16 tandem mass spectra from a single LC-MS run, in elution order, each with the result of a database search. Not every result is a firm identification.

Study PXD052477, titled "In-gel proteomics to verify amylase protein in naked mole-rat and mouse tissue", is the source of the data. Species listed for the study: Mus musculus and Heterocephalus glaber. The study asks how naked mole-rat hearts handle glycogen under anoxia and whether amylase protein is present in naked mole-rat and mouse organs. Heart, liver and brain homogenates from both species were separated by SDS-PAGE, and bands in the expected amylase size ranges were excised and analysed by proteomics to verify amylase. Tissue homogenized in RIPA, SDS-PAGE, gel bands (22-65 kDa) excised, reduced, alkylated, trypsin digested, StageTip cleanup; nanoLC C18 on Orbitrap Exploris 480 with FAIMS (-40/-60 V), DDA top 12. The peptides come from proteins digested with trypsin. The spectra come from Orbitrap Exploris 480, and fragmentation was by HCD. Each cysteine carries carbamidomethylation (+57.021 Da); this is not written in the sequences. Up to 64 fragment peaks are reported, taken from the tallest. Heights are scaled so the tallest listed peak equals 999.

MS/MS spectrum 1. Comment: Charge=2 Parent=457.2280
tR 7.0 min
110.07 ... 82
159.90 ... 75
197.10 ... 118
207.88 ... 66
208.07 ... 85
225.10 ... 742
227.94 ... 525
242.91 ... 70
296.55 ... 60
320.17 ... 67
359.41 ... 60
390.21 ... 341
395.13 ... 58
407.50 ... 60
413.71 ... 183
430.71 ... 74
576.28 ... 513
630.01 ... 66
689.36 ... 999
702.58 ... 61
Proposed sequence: SHLADSQR
Reliability: 85%
Theoretical neutral mass: 912.4413 Da | Intensity explained: 71% | Backbone bonds with an ion: 4 of 7 | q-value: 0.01 | Residues the ladder does not order: A4-D5, S6-R8
Marked peaks: 110.07 -> immonium H | 197.10 -> a2 | 225.10 -> b2 | 320.17 -> b3-H2O | 390.21 -> y3 | 413.71 -> y7++ | 576.28 -> y5 | 689.36 -> y6

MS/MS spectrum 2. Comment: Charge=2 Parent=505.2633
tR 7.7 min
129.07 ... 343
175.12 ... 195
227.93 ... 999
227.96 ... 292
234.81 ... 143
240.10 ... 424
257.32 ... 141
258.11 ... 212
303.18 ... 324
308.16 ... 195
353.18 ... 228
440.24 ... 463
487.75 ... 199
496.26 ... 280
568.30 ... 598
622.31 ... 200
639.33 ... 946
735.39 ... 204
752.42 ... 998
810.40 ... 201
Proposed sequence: EQLAQHQR
Reliability: 98%
Theoretical neutral mass: 1008.5101 Da | Intensity explained: 67% | Backbone bonds with an ion: 6 of 7 | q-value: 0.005 | Protein's organism: Heterocephalus glaber | Residues the ladder does not order: E1-Q2
Marked peaks: 175.12 -> y1 | 240.10 -> b2-H2O | 258.11 -> b2 | 303.18 -> y2 | 353.18 -> b3-H2O | 440.24 -> y3 | 496.26 -> parent-H2O++ | 568.30 -> y4 | 622.31 -> y5-NH3 | 639.33 -> y5 | 735.39 -> y6-NH3 | 752.42 -> y6

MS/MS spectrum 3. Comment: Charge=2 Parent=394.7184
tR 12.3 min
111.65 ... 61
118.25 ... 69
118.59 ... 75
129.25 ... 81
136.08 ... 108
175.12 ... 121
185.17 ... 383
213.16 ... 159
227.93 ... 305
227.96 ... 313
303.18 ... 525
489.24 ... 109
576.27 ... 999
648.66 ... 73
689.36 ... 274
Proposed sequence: VLSADQR
Reliability: 90%
Theoretical neutral mass: 787.4188 Da | Intensity explained: 70% | Backbone bonds with an ion: 5 of 6 | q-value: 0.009 | Residues the ladder does not order: A4-D5
Marked peaks: 175.12 -> y1 | 185.17 -> a2 | 213.16 -> b2 | 303.18 -> y2 | 489.24 -> y4 | 576.27 -> y5 | 689.36 -> y6

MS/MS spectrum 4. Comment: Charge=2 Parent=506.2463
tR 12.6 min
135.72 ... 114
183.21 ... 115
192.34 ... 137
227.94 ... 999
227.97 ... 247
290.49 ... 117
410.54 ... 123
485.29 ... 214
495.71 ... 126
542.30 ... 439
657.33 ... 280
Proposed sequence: AEGPDGPAAAR
Reliability: 85%
Theoretical neutral mass: 1010.4781 Da | Intensity explained: 32% | Backbone bonds with an ion: 3 of 10 | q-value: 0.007 | Protein's organism: Heterocephalus glaber | Residues the ladder does not order: A1-P4, P7-R11
Marked peaks: 485.29 -> y5 | 542.30 -> y6 | 657.33 -> y7

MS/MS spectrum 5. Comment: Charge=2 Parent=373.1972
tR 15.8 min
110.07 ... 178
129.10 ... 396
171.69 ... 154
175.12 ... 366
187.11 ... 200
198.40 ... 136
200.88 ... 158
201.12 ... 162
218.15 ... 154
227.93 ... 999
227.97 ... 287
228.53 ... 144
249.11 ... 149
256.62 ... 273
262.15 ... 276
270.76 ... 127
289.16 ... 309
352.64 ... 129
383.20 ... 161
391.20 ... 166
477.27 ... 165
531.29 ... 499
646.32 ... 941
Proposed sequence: no reliable match

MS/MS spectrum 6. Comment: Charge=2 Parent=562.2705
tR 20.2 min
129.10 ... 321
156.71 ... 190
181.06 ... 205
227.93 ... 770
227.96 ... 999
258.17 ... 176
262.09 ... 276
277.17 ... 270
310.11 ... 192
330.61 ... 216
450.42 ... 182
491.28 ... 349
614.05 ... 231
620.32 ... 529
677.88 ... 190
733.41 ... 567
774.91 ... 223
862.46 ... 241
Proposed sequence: M(ox)NELEASSVK
Reliability: 90%
Theoretical neutral mass: 1122.5227 Da | Intensity explained: 37% | Backbone bonds with an ion: 4 of 9 | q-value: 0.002 | Protein's organism: Heterocephalus glaber | Residues the ladder does not order: M1-N2, A6-K10
Marked peaks: 129.10 -> y1-H2O | 262.09 -> b2 | 491.28 -> y5 | 620.32 -> y6 | 733.41 -> y7 | 862.46 -> y8

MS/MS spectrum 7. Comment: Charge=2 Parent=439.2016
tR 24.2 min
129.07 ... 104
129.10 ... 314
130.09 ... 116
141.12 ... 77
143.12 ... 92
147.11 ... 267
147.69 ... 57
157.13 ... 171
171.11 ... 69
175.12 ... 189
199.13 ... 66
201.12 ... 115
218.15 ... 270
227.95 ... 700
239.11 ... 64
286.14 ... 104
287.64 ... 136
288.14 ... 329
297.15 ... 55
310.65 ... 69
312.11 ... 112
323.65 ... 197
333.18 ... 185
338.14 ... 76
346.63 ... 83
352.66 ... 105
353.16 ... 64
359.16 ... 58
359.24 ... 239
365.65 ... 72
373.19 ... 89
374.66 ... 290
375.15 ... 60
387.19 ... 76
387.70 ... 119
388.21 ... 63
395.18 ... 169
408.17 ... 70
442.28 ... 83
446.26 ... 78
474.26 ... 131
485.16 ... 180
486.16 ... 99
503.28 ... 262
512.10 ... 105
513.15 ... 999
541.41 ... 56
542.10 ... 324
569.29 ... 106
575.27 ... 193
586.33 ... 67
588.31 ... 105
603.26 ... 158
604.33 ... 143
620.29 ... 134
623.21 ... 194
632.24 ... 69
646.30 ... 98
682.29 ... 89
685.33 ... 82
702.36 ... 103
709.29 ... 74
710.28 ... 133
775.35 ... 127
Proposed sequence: none found

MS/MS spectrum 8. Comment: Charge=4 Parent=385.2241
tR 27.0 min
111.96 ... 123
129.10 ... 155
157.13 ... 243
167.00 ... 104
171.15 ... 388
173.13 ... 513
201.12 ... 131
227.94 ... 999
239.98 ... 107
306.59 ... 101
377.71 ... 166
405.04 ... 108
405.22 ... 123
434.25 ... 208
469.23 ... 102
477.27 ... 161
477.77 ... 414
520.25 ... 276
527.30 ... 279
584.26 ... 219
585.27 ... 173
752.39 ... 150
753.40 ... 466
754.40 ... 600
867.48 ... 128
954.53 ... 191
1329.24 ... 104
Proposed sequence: none found

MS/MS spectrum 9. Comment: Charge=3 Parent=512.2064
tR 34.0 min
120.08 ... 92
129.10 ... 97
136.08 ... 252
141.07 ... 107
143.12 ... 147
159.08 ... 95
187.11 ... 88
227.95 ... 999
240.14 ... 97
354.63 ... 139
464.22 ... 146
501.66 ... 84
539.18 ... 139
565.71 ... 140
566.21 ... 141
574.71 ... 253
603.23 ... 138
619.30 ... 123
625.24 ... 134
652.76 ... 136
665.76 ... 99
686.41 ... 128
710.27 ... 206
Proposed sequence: not identified

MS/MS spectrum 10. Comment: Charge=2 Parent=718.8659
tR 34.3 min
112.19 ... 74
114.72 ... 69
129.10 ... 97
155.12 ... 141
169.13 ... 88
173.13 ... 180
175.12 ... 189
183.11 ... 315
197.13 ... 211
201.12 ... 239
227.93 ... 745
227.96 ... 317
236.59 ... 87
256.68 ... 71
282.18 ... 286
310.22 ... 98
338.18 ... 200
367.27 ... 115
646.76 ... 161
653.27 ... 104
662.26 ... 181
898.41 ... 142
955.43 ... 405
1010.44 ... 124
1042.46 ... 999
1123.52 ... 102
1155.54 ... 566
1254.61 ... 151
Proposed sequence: no peptide assigned

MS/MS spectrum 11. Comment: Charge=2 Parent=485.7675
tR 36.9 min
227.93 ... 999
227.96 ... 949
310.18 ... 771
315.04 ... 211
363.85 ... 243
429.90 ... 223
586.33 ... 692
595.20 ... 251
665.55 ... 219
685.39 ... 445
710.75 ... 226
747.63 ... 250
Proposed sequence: GDIVYIYK
Reliability: 90%
Theoretical neutral mass: 969.5171 Da | Intensity explained: 35% | Backbone bonds with an ion: 3 of 7 | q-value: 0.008 | Residues the ladder does not order: G1-I3, Y5-I6, Y7-K8
Marked peaks: 310.18 -> y2 | 586.33 -> y4 | 685.39 -> y5

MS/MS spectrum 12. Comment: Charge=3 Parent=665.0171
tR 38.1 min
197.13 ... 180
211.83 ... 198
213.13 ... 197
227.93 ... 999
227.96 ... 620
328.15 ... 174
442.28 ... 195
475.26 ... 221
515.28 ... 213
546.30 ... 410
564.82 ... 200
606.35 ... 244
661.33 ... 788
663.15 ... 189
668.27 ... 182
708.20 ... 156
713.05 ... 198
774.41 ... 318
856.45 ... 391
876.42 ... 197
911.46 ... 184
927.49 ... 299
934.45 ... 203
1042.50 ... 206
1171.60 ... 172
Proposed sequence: VPLINHTVGQCLDATAQR
Reliability: 90%
Theoretical neutral mass: 1992.0211 Da | Intensity explained: 29% | Backbone bonds with an ion: 6 of 17 | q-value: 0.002 | Residues the ladder does not order: V1-P2, L3-Q10, T15-R18
Marked peaks: 197.13 -> b2 | 475.26 -> y4 | 546.30 -> y5 | 661.33 -> y6 | 774.41 -> y7 | 934.45 -> y8

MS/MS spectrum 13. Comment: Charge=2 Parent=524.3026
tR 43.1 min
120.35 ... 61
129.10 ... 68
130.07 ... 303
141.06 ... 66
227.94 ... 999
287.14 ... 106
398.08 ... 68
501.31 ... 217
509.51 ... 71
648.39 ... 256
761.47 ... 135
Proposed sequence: TGQLFGGLVR
Reliability: 90%
Theoretical neutral mass: 1046.5873 Da | Intensity explained: 33% | Backbone bonds with an ion: 3 of 9 | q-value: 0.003 | Residues the ladder does not order: T1-Q3, G6-R10
Marked peaks: 141.06 -> b2-H2O | 287.14 -> b3 | 501.31 -> y5 | 648.39 -> y6 | 761.47 -> y7

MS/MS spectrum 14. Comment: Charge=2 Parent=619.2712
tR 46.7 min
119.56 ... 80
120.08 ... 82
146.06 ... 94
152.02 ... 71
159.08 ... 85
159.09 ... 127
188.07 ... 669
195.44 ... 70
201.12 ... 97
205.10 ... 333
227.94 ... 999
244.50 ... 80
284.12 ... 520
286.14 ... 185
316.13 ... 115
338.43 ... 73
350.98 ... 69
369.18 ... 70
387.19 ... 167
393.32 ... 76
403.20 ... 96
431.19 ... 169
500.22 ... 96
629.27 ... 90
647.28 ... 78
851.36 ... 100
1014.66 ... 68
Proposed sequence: none found

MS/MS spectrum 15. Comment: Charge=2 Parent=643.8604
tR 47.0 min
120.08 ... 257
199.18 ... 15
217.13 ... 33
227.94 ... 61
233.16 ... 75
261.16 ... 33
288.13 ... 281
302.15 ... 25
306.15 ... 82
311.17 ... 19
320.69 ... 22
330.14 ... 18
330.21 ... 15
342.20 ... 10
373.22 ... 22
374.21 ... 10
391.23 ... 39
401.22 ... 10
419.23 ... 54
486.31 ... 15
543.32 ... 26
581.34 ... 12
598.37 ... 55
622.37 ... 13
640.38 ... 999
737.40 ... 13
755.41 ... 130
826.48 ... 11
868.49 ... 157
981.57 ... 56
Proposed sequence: no peptide assigned

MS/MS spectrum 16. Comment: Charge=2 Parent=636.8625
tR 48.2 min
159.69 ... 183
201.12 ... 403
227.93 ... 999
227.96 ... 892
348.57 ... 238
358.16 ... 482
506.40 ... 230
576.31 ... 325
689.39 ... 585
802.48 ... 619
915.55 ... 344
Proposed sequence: DLELLIQTATR
Reliability: 90%
Theoretical neutral mass: 1271.7085 Da | Intensity explained: 52% | Backbone bonds with an ion: 4 of 10 | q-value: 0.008 | Residues the ladder does not order: D1-E3, Q7-R11
Marked peaks: 201.12 -> a2 | 358.16 -> b3 | 576.31 -> y5 | 689.39 -> y6 | 802.48 -> y7 | 915.55 -> y8